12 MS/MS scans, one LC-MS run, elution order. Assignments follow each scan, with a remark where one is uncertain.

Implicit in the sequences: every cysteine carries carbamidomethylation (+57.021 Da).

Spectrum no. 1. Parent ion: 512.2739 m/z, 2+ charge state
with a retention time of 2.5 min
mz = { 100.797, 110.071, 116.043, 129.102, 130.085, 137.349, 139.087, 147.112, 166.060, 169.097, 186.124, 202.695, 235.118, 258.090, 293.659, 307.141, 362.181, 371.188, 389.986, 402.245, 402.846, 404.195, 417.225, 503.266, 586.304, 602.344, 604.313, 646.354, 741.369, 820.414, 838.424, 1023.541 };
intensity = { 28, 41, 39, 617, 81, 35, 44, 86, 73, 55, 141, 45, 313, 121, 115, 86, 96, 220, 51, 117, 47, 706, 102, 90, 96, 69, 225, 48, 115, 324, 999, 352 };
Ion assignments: none made
Possible peptides: not identified

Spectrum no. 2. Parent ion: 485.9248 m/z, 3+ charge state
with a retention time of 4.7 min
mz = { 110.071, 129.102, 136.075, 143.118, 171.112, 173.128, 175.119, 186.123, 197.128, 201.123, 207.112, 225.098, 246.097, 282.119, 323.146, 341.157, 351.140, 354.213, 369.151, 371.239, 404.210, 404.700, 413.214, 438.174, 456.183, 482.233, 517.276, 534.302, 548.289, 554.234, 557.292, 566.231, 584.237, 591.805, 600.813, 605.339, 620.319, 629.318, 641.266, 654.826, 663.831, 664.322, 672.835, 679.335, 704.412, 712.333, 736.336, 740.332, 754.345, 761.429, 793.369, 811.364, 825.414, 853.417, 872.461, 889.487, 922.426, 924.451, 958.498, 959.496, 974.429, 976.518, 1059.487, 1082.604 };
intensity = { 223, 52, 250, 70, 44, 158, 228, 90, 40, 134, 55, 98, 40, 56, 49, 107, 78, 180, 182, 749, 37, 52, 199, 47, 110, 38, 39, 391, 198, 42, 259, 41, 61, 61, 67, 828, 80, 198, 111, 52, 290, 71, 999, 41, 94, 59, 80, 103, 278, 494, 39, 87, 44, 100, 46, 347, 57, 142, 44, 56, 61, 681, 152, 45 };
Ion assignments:
ion	m/z
immonium Y	136.075
immonium H	110.071
y4	548.289
y9	1059.487
a2	143.118
y8	922.426
y1-H2O	129.102
b2	171.112
y7	793.369
Possible peptides:
1. VAILHETGSYTHK | tentative, 55%
Probably mixed in: LSGSHSQGVAYPVR [z=3] - y1 175.119, b2 201.123, y3 371.239, b5 482.233, y4 534.302, y5 605.339, y6 704.412, b8 754.345, y7 761.429, b9 853.417, y8 889.487, b10 924.451, y9 976.518

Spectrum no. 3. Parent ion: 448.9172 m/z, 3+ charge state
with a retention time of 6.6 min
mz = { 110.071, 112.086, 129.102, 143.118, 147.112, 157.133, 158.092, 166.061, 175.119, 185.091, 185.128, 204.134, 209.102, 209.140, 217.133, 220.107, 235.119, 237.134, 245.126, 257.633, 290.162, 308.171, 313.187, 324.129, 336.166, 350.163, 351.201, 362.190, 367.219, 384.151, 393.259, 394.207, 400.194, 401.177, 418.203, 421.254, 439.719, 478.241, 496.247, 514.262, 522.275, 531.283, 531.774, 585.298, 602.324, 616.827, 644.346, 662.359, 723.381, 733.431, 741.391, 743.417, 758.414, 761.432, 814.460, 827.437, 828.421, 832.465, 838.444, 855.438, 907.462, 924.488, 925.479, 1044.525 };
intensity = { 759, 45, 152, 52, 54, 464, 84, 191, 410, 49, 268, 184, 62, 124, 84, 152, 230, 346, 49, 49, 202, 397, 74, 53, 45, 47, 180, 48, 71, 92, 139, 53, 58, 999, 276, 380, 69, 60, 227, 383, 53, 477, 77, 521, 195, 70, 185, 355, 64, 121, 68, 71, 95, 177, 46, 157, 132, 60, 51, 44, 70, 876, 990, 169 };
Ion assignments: none made
Possible peptides: no peptide assigned

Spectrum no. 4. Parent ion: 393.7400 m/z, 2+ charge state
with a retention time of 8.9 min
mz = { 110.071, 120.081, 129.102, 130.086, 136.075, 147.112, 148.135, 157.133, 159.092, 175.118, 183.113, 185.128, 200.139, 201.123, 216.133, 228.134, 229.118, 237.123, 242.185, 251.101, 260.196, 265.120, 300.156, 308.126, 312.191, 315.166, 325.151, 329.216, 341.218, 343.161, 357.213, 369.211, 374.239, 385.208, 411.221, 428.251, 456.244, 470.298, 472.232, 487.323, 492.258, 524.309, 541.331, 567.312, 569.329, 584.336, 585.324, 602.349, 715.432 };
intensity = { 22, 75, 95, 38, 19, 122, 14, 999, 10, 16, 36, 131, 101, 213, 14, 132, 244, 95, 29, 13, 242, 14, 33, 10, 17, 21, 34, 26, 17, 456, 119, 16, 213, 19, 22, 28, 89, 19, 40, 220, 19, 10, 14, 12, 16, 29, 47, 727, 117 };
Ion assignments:
ion	m/z
a2	157.133
y5	602.349
DIN internal	343.161
LD internal	229.118
y2	260.196
y4	487.323
y3	374.239
LD-CO internal	201.123
IN internal	228.134
b2	185.128
y1	147.112
y3-NH3	357.213
y6	715.432
IN-CO internal	200.139
y1-H2O	129.102
LDIN internal	456.244
y5-NH3	585.324
y1-NH3	130.086
b3	300.156
y5-H2O	584.336
y2-H2O	242.185
y4-NH3	470.298
INI internal	341.218
Possible peptides:
1. ALDINIK | leaning, 75%
2. ALDLNLK | doubtful, 20%

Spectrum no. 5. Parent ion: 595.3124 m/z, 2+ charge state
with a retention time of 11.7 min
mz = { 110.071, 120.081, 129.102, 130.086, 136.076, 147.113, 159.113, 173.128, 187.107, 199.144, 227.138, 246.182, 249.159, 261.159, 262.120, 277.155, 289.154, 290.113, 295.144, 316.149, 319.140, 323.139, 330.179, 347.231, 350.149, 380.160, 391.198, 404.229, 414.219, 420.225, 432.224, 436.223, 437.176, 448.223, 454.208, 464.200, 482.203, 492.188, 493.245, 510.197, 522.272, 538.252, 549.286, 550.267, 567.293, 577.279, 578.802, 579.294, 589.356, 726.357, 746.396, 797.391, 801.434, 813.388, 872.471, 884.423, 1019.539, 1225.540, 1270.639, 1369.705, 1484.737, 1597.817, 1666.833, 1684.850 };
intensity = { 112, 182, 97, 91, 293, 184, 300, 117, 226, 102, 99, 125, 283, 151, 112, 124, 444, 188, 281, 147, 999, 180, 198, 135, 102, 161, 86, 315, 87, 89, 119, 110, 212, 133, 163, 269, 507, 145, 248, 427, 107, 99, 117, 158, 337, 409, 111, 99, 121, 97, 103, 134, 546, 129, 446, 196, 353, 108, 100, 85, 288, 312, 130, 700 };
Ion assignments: none made
Possible peptides: unassigned

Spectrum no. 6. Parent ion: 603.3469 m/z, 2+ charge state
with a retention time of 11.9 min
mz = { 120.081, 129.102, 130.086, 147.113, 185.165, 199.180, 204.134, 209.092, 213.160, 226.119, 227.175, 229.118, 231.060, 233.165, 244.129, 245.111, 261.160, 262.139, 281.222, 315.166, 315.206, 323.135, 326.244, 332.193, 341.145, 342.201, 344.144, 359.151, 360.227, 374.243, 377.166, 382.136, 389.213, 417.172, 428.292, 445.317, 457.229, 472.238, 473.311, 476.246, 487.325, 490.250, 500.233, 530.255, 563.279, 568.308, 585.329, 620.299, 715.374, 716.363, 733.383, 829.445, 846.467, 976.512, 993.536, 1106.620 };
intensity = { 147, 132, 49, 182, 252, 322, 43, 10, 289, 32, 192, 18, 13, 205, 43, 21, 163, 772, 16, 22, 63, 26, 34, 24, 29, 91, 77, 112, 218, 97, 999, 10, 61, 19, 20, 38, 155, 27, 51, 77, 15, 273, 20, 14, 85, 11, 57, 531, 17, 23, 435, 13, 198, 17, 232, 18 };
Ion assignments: none made
Possible peptides: unassigned

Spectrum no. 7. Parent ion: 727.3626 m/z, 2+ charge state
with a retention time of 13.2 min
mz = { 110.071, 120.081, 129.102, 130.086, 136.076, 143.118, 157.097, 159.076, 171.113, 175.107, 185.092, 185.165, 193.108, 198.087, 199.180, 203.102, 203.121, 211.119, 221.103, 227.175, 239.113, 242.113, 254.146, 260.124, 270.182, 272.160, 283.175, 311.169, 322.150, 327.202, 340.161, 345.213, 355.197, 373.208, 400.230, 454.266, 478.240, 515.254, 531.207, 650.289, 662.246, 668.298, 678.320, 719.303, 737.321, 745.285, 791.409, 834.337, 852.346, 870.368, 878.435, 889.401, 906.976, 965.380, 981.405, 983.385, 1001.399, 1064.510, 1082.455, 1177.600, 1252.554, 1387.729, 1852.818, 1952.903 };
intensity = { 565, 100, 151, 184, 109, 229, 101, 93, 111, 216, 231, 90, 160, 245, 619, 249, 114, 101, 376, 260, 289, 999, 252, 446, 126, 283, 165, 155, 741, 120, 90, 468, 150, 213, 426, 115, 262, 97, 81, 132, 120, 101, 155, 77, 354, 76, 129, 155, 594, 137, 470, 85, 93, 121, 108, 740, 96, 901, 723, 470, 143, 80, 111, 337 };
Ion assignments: none made
Possible peptides: unassigned
Seems to contain ions of: IIVDDDDSKIWSLYDAGPR [z=3] - b2 227.175, y4 400.230, y5 515.254, y6 678.320, y7 791.409, y8 878.435, y9 1064.510, y10 1177.600

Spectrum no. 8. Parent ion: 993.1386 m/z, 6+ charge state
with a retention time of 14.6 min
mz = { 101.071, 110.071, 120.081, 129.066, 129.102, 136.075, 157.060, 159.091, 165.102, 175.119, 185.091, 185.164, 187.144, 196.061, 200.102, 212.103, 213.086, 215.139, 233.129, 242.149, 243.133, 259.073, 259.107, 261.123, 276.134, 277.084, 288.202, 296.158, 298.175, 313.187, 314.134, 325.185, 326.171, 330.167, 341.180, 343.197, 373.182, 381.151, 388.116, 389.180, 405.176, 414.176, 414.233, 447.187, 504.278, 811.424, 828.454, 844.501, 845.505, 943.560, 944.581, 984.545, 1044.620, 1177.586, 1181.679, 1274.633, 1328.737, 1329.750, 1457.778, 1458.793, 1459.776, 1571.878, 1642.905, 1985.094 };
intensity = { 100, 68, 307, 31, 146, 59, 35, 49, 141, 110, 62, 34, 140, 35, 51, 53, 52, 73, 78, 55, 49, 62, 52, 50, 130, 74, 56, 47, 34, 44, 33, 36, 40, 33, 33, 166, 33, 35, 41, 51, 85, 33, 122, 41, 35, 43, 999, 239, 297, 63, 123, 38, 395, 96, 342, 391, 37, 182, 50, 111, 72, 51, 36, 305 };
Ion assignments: none made
Possible peptides: no peptide assigned

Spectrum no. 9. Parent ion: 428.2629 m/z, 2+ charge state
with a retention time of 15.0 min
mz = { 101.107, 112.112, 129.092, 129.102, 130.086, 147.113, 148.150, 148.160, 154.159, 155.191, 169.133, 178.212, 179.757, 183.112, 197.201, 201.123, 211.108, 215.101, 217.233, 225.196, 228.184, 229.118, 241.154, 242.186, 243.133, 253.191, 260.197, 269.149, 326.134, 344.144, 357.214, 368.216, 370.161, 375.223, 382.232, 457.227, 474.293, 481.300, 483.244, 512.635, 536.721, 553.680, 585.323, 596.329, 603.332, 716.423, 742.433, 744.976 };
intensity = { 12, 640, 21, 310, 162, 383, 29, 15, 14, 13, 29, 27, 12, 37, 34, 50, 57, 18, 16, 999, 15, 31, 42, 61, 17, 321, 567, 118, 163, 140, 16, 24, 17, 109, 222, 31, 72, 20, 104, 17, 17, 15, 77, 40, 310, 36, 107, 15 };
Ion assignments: none made
Possible peptides: unknown

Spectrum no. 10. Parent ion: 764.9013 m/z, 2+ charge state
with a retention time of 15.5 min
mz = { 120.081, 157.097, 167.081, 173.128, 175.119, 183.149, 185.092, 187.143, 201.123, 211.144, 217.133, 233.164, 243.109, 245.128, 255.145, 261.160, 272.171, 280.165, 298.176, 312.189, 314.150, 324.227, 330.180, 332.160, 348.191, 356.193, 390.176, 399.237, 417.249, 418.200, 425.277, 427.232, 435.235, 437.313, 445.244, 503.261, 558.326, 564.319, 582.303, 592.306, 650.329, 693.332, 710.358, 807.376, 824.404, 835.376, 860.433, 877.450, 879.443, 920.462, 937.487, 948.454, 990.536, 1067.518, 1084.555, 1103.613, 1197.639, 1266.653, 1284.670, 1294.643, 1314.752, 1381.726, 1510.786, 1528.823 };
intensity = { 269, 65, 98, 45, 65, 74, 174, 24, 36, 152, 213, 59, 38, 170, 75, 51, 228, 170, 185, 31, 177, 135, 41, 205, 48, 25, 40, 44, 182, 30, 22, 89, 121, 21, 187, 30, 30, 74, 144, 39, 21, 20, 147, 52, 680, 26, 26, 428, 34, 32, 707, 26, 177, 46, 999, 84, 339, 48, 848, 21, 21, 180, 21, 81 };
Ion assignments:
ion	m/z
y8	1084.555
y10	1284.670
y7	937.487
y6	824.404
y9	1197.639
immonium F	120.081
y2	272.171
a2	217.133
b3	332.160
b4	445.244
PSL internal	298.176
a4	417.249
y11	1381.726
b3-H2O	314.150
PS internal	185.092
PSL-H2O internal	280.165
b2	245.128
y5	710.358
y4	582.303
y3	435.235
PS-H2O internal	167.081
b4-H2O	427.232
y2-NH3	255.145
a5	564.319
PS-CO internal	157.097
y1	175.119
LF-CO internal	233.164
y6-NH3	807.376
LF internal	261.160
y10-H2O	1266.653
SLF internal	348.191
SL-CO internal	173.128
SLF-H2O internal	330.180
NQF internal	390.176
b5	592.306
NQ internal	243.109
SL internal	201.123
y7-NH3	920.462
PSLFI internal	558.326
FINQ internal	503.261
INQ internal	356.193
y5-NH3	693.332
Possible peptides:
1. FPSLFINQFYPR | fairly confident, 90%

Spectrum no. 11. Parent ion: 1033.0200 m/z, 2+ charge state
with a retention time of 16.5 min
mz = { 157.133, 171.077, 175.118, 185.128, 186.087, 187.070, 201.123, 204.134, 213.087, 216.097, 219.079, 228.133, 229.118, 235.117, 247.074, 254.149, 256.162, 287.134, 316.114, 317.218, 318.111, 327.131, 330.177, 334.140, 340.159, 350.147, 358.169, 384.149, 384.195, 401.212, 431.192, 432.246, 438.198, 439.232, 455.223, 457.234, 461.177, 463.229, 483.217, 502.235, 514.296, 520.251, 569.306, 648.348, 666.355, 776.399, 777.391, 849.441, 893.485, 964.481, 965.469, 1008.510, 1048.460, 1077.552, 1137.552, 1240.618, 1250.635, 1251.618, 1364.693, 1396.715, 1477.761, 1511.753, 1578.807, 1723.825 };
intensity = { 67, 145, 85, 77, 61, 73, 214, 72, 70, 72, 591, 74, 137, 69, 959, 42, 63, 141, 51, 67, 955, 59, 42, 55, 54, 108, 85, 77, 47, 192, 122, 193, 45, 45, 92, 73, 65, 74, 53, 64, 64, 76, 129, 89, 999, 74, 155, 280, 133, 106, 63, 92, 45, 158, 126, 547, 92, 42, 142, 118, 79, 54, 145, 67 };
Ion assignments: none made
Possible peptides: unassigned

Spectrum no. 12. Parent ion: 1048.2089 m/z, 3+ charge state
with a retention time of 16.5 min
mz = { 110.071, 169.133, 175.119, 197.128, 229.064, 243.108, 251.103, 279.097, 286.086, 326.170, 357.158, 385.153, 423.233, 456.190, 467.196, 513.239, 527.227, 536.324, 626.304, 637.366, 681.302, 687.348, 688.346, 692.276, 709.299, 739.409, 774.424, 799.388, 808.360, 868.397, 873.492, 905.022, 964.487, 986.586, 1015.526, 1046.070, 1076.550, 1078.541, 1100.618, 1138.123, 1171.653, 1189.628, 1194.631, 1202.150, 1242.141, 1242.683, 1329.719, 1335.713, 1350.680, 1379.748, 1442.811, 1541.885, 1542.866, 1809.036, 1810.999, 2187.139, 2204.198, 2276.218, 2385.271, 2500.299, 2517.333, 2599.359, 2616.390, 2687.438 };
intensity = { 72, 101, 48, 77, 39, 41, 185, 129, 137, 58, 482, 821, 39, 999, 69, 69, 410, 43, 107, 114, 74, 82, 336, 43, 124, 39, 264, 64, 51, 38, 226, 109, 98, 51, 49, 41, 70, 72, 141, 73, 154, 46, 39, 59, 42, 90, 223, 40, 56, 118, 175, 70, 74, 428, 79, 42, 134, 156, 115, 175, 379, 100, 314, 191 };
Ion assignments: none made
Possible peptides: not identified

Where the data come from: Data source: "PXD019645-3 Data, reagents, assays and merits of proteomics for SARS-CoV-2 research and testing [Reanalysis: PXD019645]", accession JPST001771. Experimental condition: material: cells. The digestion used trypsin. Measured on Orbitrap Fusion Lumos.